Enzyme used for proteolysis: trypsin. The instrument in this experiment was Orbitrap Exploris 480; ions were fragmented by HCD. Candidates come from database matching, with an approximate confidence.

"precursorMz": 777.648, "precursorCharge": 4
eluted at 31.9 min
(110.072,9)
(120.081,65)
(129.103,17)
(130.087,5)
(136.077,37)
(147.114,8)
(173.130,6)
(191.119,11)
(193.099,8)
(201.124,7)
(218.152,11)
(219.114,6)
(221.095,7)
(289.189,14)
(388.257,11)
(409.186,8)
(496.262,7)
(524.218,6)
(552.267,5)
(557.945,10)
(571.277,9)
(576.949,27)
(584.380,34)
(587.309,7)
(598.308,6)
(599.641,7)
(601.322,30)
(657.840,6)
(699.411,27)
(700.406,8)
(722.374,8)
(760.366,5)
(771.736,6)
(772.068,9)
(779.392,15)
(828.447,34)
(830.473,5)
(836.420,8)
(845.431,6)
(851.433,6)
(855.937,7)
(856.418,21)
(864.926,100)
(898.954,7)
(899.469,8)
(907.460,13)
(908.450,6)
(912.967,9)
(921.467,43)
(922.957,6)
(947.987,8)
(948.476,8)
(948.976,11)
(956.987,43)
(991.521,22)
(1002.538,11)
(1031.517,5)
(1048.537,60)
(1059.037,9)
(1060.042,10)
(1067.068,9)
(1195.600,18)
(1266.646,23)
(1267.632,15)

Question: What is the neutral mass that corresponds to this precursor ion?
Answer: 3106.563 Da, i.e. (m/z − 1.00728) × 4.

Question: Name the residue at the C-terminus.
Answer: Lysine, i.e. K.

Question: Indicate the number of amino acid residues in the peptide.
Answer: It contains 29 residues.

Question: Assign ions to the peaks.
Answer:
- 110.07: immonium H
- 120.08: immonium F
- 129.10: y1-H2O
- 130.09: y1-NH3
- 136.08: immonium Y
- 147.11: y1
- 191.12: int. AF-CO
- 193.10: int. GY-CO
- 201.12: y2-NH3
- 218.15: y2
- 219.11: int. AF
- 221.10: int. GY
- 289.19: y3
- 388.26: y4
- 409.19: b4
- 496.26: y9 2+
- 524.22: b5
- 557.95: b15 3+
- 576.95: b16 3+
- 584.38: y6
- 598.31: y11 2+
- 657.84: b12 2+
- 699.41: y7
- 722.37: b13 2+
- 779.39: b14 2+
- 828.45: y8
- 856.42: b16-NH3 2+
- 864.93: b16 2+
- 921.47: b17 2+
- 947.99: b18-H2O 2+
- 948.48: b18-NH3 2+
- 948.98: b18-NH3 2+ isotope
- 956.99: b18 2+
- 991.52: y9
- 1031.52: y10-NH3
- 1048.54: y10
- 1059.04: b20 2+
- 1195.60: y11
- 1266.65: y12

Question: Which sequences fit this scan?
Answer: N(+0.98)GVHDALKDHLIENNGIAFGYEDPVVAAK
Estimated probability: 0.85